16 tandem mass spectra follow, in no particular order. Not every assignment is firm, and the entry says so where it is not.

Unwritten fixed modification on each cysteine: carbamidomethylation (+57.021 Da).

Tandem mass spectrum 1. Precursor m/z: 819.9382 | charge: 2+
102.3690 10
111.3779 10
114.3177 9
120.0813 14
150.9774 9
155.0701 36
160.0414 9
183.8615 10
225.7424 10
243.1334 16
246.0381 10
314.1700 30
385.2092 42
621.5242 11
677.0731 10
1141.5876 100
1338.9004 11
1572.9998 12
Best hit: IEAALPAALADLAEDR, probability 0.90
Peaks accounted for: b_2 = 243.1334; b_3 = 314.1700; b_4 = 385.2092; y_11 = 1141.5876

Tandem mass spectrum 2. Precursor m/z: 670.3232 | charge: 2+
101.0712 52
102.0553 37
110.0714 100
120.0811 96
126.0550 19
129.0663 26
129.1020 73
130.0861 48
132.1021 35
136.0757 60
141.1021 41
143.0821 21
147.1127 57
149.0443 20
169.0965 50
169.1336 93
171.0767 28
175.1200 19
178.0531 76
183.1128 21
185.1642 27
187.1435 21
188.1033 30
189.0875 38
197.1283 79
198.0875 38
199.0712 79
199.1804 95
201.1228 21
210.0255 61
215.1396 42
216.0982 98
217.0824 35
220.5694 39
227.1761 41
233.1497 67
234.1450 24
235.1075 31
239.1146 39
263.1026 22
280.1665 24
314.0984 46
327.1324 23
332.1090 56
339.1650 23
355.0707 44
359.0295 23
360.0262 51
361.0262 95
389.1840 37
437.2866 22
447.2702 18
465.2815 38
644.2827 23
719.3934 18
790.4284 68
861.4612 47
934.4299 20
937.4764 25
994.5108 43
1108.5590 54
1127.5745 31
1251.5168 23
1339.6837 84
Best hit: DTDFAAETAALSK, probability 0.99
Peaks accounted for: immonium E = 102.0553; immonium F = 120.0811; y_1-18 = 129.1020; y_1-17 = 130.0861; y_1 = 147.1127; a_2 = 189.0875; b_2-18 = 199.0712; b_2 = 217.0824; y_2 = 234.1450; b_3-18 = 314.0984; b_3 = 332.1090; y_7 = 719.3934; y_8 = 790.4284; y_9 = 861.4612

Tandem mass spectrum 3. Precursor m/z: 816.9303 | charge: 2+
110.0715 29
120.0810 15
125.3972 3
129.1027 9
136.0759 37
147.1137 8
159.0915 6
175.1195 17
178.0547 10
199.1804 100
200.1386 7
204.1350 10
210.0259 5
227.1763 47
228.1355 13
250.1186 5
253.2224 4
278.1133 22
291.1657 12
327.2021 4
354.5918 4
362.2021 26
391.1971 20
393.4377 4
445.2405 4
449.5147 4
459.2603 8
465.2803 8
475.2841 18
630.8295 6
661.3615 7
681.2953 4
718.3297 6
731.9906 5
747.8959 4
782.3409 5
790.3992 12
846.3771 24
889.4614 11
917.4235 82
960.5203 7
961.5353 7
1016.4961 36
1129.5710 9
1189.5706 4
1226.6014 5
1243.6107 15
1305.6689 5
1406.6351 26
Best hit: LLYNLVAQNNWER, probability 0.99
Peaks accounted for: immonium Y = 136.0759; immonium W = 159.0915; y_1 = 175.1195; a_2 = 199.1804; int. NL-28 = 200.1386; b_2 = 227.1763; int. NL = 228.1355; int. YN-28 = 250.1186; int. YN = 278.1133; int. NLV = 327.2021; int. LYN = 391.1971; y_5 = 718.3297; y_6 = 846.3771; y_7 = 917.4235; y_8 = 1016.4961; y_9 = 1129.5710; y_10-17 = 1226.6014; y_10 = 1243.6107

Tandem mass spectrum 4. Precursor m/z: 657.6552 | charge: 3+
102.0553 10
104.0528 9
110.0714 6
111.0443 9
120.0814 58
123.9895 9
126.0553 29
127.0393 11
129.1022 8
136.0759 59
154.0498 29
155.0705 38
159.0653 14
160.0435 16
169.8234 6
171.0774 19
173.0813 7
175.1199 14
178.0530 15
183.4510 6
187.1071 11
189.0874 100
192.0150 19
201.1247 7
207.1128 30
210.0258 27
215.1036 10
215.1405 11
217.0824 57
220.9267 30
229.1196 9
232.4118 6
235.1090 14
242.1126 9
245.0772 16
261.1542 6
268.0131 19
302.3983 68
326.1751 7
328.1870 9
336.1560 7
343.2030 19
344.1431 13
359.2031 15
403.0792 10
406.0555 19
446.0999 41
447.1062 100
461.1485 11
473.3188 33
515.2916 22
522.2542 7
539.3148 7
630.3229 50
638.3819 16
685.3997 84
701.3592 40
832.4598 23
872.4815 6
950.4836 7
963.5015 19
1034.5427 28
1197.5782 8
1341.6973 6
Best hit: SEEDVLTYAMFPDIGRK, probability 0.90
Peaks accounted for: immonium E = 102.0553; immonium M = 104.0528; immonium F = 120.0814; y_1-18 = 129.1022; immonium Y = 136.0759; a_2 = 189.0874; b_2 = 217.0824; int. DVL = 328.1870; int. TYA = 336.1560; y_6^2 = 343.2030; int. EDV = 344.1431; b_4 = 461.1485; y_4 = 473.3188; y_6 = 685.3997; y_7 = 832.4598; y_8 = 963.5015; y_9 = 1034.5427

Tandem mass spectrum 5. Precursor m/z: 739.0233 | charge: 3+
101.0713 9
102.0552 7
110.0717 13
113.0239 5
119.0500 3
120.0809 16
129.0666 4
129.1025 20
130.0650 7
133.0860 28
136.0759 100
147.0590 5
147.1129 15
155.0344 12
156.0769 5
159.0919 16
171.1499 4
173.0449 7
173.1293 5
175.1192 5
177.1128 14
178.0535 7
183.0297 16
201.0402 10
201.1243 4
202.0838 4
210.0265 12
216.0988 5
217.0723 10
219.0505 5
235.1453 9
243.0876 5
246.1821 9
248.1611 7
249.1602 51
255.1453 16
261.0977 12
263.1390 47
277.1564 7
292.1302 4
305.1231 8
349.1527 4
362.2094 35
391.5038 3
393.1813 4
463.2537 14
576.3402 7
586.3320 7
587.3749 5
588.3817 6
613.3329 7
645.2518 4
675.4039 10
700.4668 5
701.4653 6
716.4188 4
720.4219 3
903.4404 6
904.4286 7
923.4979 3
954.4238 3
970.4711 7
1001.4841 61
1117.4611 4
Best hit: YITESDHGVLDYM(ox)VITNTK, probability 0.90
Peaks accounted for: immonium E = 102.0552; immonium H = 110.0717; y_1-18 = 129.1025; immonium Y = 136.0759; y_1 = 147.1129; y_2 = 248.1611; a_2 = 249.1602; b_2 = 277.1564; y_3 = 362.2094; y_4 = 463.2537; y_5 = 576.3402; y_6 = 675.4039

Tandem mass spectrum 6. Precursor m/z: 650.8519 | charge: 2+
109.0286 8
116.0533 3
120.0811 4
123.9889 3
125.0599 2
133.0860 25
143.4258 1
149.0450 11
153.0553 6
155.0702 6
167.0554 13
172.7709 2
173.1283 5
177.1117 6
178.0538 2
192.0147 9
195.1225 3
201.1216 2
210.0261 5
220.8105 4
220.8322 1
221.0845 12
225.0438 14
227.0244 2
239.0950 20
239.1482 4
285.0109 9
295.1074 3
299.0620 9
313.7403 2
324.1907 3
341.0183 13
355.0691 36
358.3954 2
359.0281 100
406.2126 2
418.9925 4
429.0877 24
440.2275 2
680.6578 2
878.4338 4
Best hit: (pyro)-QVLVPFVEQMK, probability 0.90
Peaks accounted for: immonium F = 120.0811; b_3 = 324.1907; y_3 = 406.2126; y_7 = 878.4338

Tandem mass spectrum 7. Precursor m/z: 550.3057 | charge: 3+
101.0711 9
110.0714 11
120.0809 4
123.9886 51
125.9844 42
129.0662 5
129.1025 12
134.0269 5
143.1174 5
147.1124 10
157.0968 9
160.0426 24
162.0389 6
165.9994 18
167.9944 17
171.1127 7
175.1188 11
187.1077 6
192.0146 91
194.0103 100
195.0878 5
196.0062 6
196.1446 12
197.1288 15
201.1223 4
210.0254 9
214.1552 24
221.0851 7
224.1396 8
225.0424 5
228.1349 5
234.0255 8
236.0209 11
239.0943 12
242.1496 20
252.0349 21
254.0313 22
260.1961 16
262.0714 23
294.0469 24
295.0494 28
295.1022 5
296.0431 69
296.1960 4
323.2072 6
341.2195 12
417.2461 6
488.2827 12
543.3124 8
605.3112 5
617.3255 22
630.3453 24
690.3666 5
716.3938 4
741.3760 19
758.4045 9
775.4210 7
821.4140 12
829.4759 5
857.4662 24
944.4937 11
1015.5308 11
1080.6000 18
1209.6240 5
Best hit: VGLAVGHADLVEALER, probability 0.90
Peaks accounted for: immonium H = 110.0714; a_2 = 129.1025; b_2 = 157.0968; y_1 = 175.1188; b_4-18 = 323.2072; b_4 = 341.2195; y_3 = 417.2461; y_4 = 488.2827; y_11^2 = 605.3112; y_5 = 617.3255; y_13^2 = 690.3666; y_6 = 716.3938; y_15^2 = 775.4210; y_7 = 829.4759; y_8 = 944.4937; y_9 = 1015.5308; y_11 = 1209.6240

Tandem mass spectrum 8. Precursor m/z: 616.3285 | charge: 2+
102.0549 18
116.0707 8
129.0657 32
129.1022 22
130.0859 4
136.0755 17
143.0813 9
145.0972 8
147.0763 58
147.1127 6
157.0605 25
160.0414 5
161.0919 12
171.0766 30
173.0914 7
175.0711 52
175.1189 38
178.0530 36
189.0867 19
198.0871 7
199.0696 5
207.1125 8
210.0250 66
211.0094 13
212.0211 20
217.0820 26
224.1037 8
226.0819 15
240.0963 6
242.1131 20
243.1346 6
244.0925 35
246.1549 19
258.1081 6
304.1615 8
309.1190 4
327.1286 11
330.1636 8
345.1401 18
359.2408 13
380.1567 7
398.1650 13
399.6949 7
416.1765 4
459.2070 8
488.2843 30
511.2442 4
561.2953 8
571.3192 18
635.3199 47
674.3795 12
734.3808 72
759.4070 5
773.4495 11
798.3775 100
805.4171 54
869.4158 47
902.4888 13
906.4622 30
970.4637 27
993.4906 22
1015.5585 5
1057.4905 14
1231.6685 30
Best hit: SEIEVIKEER, probability 0.90
Peaks accounted for: immonium E = 102.0549; y_1 = 175.1189; a_2 = 189.0867; b_2-18 = 199.0696; b_2 = 217.0820; y_2 = 304.1615; b_3 = 330.1636; y_3-17 = 416.1765; b_4 = 459.2070; y_4 = 561.2953; y_5 = 674.3795; y_6 = 773.4495; y_7 = 902.4888; y_8 = 1015.5585

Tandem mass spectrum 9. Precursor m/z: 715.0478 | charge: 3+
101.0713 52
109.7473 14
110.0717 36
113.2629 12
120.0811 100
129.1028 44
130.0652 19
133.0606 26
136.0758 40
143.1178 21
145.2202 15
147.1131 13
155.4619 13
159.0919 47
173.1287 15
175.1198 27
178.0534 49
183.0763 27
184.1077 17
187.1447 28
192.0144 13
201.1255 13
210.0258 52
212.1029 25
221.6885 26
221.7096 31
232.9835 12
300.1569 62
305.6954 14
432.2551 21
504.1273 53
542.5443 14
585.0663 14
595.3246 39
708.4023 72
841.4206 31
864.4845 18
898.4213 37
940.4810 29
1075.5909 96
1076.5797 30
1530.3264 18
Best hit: EYIHINAVQPNGVLYGVTR, probability 0.90
Peaks accounted for: immonium Q = 101.0713; immonium H = 110.0717; immonium Y = 136.0758; y_1 = 175.1198; y_4 = 432.2551; y_5 = 595.3246; y_6 = 708.4023; b_7 = 841.4206; y_8 = 864.4845; b_8 = 940.4810; y_10 = 1075.5909

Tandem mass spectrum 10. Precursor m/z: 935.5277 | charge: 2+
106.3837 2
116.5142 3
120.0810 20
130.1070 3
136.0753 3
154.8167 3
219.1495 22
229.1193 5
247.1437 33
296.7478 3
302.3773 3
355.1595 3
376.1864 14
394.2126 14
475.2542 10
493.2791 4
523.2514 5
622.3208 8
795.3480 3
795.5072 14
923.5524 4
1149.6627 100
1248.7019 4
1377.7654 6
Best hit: FVFVEVPEQPLPSLLR, probability 0.90
Peaks accounted for: immonium F = 120.0810; a_2 = 219.1495; int. VE = 229.1193; b_2 = 247.1437; int. PEQ = 355.1595; int. FVE = 376.1864; b_3 = 394.2126; int. VFVE = 475.2542; b_4 = 493.2791; b_5 = 622.3208; y_7 = 795.5072; y_8 = 923.5524; y_10 = 1149.6627; y_12 = 1377.7654

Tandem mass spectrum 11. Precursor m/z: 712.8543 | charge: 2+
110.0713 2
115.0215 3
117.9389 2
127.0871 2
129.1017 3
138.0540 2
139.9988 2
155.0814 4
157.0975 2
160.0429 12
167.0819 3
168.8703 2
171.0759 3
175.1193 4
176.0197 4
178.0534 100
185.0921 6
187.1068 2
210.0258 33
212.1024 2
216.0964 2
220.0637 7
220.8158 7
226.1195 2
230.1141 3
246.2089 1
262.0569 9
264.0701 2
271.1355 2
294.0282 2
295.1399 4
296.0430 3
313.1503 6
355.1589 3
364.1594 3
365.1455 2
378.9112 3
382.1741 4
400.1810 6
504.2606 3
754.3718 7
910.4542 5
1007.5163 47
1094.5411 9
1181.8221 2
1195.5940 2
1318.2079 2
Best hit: GATTSPGVYELSSR, probability 0.90
Peaks accounted for: y_1 = 175.1193; b_3-18 = 212.1024; b_3 = 230.1141; b_4-18 = 313.1503; b_5-18 = 400.1810; y_9^2 = 504.2606; y_6 = 754.3718; y_8 = 910.4542; y_9 = 1007.5163; y_10 = 1094.5411; y_11 = 1195.5940

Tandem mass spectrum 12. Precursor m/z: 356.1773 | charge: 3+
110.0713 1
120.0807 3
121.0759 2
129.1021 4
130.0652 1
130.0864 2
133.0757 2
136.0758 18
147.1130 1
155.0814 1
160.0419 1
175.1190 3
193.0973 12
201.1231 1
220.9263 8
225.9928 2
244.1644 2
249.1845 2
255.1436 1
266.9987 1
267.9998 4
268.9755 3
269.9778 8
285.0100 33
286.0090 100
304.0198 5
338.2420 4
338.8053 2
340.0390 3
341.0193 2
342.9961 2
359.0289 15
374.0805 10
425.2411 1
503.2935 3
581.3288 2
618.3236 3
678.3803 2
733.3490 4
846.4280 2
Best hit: GYLDDAREK, probability 0.99
Peaks accounted for: y_1-18 = 129.1021; y_1-17 = 130.0864; immonium Y = 136.0758; y_1 = 147.1130; a_2 = 193.0973; y_4 = 503.2935; y_5 = 618.3236; y_6 = 733.3490; y_7 = 846.4280

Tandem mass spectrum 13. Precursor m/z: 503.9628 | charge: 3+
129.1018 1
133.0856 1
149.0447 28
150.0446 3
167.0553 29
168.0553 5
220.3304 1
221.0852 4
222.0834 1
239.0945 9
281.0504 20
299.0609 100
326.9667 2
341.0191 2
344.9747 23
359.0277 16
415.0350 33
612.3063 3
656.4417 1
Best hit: SRPAAELEAALILR, probability 0.60
Peaks accounted for: b_6 = 612.3063; y_6 = 656.4417

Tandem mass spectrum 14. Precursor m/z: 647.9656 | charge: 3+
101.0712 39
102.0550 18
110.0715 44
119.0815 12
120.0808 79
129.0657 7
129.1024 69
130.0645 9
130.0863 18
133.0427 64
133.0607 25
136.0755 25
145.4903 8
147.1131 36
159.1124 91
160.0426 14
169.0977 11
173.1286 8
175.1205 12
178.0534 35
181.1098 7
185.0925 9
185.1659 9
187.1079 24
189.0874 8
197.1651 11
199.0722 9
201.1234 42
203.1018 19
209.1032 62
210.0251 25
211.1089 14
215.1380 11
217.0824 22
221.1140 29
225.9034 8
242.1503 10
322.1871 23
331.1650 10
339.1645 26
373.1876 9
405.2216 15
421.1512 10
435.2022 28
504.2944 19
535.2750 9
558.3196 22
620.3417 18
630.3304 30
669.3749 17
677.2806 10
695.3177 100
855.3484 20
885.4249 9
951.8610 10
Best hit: AHITVFTDTTCPYCQK, probability 0.90
Peaks accounted for: immonium Q = 101.0712; immonium H = 110.0715; immonium F = 120.0808; y_1-18 = 129.1024; y_1-17 = 130.0863; immonium C(cam) = 133.0427; immonium Y = 136.0755; y_1 = 147.1131; a_2 = 181.1098; b_2 = 209.1032; b_3 = 322.1871; b_4-18 = 405.2216; int. CPY = 421.1512; y_3 = 435.2022; b_5-18 = 504.2944; b_6 = 669.3749; y_5 = 695.3177; y_6 = 855.3484

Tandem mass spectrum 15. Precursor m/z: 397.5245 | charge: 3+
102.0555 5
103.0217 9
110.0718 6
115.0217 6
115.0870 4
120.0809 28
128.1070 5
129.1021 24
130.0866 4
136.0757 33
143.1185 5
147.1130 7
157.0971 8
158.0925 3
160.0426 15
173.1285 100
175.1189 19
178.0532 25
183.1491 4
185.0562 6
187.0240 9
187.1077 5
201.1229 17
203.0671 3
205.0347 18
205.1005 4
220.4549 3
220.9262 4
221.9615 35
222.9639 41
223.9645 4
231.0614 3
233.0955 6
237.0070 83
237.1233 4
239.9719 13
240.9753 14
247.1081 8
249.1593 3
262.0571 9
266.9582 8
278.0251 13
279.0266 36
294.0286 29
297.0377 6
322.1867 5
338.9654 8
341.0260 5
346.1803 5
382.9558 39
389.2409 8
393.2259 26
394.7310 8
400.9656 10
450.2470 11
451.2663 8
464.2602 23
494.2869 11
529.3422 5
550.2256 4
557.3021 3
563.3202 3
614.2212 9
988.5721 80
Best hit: M(ox)EHEALAAFR, probability 0.70; or M(ox)EHEAIAAFR, probability 0.15
Peaks accounted for for the first candidate: immonium E = 102.0555; immonium H = 110.0718; immonium F = 120.0809; y_1-17 = 158.0925; y_1 = 175.1189; y_2 = 322.1867; y_3 = 393.2259; y_4 = 464.2602; b_5-64 = 550.2256; b_5 = 614.2212

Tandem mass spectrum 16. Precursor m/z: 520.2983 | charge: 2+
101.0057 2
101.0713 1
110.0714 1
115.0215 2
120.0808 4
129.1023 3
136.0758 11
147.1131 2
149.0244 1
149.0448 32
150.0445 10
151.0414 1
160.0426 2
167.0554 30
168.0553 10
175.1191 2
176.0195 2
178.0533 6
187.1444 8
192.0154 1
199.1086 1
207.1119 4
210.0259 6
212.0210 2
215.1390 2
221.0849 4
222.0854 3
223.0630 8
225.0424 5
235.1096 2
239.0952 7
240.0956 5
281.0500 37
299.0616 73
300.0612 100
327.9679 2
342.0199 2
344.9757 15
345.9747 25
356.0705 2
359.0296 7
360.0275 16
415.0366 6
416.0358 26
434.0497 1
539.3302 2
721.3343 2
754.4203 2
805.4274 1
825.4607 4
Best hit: TLASQPLGPR, probability 0.90
Peaks accounted for: immonium Q = 101.0713; y_1 = 175.1191; a_2 = 187.1444; b_2 = 215.1390; y_5 = 539.3302; y_7 = 754.4203; y_8 = 825.4607

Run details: The digest was prepared with trypsin. The spectra were recorded on Orbitrap Fusion. The software merged each recognised isotope cluster into one peak at charge 1.